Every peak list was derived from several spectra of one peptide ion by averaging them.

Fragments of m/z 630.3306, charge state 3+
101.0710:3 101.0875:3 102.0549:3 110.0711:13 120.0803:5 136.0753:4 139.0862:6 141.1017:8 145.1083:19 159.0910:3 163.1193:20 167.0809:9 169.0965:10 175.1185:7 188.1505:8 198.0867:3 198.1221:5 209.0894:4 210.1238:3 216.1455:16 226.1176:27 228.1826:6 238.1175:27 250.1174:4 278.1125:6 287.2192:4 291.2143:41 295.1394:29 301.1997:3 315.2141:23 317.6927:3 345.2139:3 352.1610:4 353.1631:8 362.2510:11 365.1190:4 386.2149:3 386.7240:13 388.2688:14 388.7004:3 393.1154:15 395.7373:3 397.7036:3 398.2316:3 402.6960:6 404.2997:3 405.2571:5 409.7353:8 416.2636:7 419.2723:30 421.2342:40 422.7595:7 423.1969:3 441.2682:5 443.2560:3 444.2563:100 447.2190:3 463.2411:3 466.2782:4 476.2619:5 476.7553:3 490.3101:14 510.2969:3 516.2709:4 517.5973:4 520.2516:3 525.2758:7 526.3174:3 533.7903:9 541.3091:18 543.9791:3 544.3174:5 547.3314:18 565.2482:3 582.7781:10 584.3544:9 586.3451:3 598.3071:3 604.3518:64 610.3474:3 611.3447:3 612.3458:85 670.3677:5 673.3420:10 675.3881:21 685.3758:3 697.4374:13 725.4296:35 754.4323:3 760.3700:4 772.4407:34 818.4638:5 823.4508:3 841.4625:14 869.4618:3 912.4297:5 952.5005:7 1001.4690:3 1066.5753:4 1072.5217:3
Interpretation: [iTRAQ4plex]-AVEPALPQS[Phospho]PAGGAGAK[iTRAQ4plex]
ID confidence: 0.99
Could also be: none in contention
Calculated monoisotopic mass: 1887.9699 Da
Cleavages seen: 14 of 16
Source protein: Ribosome biogenesis protein SLX9 homolog (Slx9, P58468)
Organism: Mus musculus
Labelled peaks:
mz,ion
101.0710,Imm-Q
102.0549,Imm-E
141.1017,PA-CO internal
145.1083,intact tag
169.0965,PA internal
188.1505,a(1)
198.1221,PQ-CO internal
216.1455,b(1)
226.1176,PQ internal
287.2192,a(2)
291.2143,y(1)
315.2141,b(2)
362.2510,y(2)
386.7240,y(8)²⁺
393.1154,PQS[Phospho] internal
416.2636,a(3)
419.2723,y(3)
421.2342,y(9)-H3PO4²⁺
444.2563,b(3)
490.3101,y(4)
533.7903,y(11)-H3PO4²⁺
541.3091,b(4)
547.3314,y(5)
582.7781,y(11)²⁺
584.3544,a(5)
604.3518,y(6)
612.3458,b(5)
675.3881,y(7)
697.4374,a(6)
725.4296,b(6)
772.4407,y(8)
841.4625,y(9)-H3PO4
1066.5753,y(11)-H3PO4

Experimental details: Biological source: Mus musculus. Fragmentation technique: HCD.